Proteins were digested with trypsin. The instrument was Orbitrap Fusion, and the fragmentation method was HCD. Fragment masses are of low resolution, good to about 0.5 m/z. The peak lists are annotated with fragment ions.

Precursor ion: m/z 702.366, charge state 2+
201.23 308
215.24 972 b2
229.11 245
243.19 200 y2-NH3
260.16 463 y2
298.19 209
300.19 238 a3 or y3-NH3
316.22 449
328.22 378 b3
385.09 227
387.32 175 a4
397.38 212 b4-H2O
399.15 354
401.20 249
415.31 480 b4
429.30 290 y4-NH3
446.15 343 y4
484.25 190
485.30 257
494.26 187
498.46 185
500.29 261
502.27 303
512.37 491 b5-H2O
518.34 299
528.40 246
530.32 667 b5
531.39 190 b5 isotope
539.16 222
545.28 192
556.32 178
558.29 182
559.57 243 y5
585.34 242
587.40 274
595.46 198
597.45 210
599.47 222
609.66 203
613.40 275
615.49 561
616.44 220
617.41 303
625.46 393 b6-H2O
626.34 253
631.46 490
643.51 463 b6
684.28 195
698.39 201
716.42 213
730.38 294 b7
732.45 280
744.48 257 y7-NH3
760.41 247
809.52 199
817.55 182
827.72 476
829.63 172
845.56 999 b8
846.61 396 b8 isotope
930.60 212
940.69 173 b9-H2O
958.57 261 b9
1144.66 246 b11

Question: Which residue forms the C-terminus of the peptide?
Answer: Q, glutamine.

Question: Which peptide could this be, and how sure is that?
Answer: TLISDISDIEGIQ [0.99]

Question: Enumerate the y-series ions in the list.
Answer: y2, y4 and y5.

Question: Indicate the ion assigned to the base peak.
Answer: m/z 845.56 is identified as b8, representing the first 8 residues (TLISDISD), charge 1+.

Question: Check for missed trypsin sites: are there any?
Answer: No.